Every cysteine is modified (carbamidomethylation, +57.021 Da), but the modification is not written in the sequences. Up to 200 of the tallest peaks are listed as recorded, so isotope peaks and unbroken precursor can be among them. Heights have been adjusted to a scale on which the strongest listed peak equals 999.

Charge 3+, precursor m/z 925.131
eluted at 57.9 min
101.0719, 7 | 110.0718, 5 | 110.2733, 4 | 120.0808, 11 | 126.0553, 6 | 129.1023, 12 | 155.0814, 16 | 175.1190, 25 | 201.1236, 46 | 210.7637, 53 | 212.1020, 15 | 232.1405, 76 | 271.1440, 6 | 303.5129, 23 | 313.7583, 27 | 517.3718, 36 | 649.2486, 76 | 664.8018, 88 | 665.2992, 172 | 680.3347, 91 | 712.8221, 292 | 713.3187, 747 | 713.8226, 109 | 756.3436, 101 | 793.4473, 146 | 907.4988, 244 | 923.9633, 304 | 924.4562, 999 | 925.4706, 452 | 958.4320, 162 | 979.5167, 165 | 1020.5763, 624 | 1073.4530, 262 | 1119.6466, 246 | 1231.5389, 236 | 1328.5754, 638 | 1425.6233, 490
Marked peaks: y1 +R (175.12), y2 +G (232.14), y6 (680.33), y8 +YD (958.43), y9 +D (1073.45), y11 +GT (1231.54), y12 +P (1328.58), y12(2+) (664.80), y13 +P (1425.62), y13(2+) (713.32), b2 +TV (201.12), b8 (793.45), b9 +N (907.50), b10 +L (1020.58), b11 +V (1119.65), internal PG (155.08), internal PGTDYD (649.25), Q immonium (101.07), H immonium (110.07), F immonium (120.08), y13(2+) M+1 (713.82)
Peptide: TVVALTHANLVQTPPGTDYDSFVN(+0.98)GR
Posterior probability: 0.95
Competing matches: none found
Matched intensity: 62% | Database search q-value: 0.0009 | Source protein: Translocase of chloroplast 34 homolog, chloroplastic (TOC34, A8HYJ1) | Location: 222-247 | Protein's organism: Chlamydomonas reinhardtii | Precursor neutral mass: 2772.371 Da | Order not shown by the fragments: T1-V2, V3-A8, Q12-T13, G16-T17, Y19-D20, S21-N24

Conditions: Taxon: Chlamydomonas reinhardtii. The study examines how UV-B exposure changes the proteome of the green alga Chlamydomonas reinhardtii, with attention to photoprotection and light-harvesting complex proteins. Cells were exposed to UV-B or kept under a UV-B-blocking filter, both under dim white light, for 16 h, in three biological replicates each. Sample conditions: material: cells, membrane-enriched pellet; treatment: control (UV-B blocked); time: 16 h; medium: High Salt Medium. The enzyme used for digestion was trypsin. MS used: Q Exactive HF.